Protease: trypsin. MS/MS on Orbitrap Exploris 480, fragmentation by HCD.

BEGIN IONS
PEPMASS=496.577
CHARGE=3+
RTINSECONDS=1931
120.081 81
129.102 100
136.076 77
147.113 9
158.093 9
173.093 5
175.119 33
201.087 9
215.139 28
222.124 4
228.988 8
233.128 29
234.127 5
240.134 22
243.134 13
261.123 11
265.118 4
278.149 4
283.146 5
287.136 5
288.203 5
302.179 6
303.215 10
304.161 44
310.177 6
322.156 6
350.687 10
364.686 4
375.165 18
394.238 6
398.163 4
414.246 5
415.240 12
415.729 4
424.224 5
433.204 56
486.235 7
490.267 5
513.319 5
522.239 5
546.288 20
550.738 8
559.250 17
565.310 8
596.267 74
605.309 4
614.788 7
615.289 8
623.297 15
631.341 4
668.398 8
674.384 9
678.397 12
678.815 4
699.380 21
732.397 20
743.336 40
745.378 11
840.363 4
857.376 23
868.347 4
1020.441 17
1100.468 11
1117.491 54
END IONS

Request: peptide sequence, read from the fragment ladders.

Since the precursor at m/z 496.577 has charge 3+, its neutral mass is 1486.709 Da.

y ions in order from the C-terminus, measured from water plus a proton (19.018):
y1 175.119: +156.101 = R
y2 304.161: +129.042 = E
y3 433.204: +129.043 = E
y4 596.267: +163.063 = Y
y5 743.336: +147.069 = F
y6 857.376: +114.040 = N
y7 1020.441: +163.065 = Y
y8 1117.491: +97.050 = P
MH+ exceeds the last y ion by 370.23, corresponding to an unread stretch

b series, reading in from the N-terminus, initial value a proton (1.007):
b2 243.134: +242.127 = a gap that could be E + L/I, or K + N
b ion 631.341: +388.207 = an unread stretch

Between the cleavages of b 243.134 and y 1117.491, by the precursor mass: 128.10 = K

Combined: [gap 242.127]KPYNFYEER. These steps give only the mass of each gap.

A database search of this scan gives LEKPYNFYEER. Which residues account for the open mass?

- LE: calculated 242.127, observed 242.127
The whole peptide comes to 1486.709 Da, against 1486.709 measured.

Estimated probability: 99%
Annotated peaks: {"120.081": "immonium F", "136.076": "immonium Y", "596.267": "y4", "433.204": "y3", "1117.491": "y8", "304.161": "y2", "743.336": "y5", "175.119": "y1", "233.128": "int PY-28", "215.139": "a2", "857.376": "y6", "375.165": "int PYN", "559.250": "y8^2", "1020.441": "y7", "623.297": "y9^2", "243.134": "b2", "261.123": "int PY", "1100.468": "y8-17", "158.093": "y1-17", "615.289": "y9-17^2 13C", "550.738": "y8-17^2", "614.788": "y9-17^2", "287.136": "y2-17", "631.341": "b5", "364.686": "b6-17^2", "678.815": "y10-18^2"}
Likely also present: RGVTVADLKEEIR/3 at m/z 495.95, with y2 288.203, b4 414.246, y4 546.288, y5 674.384, b7 699.380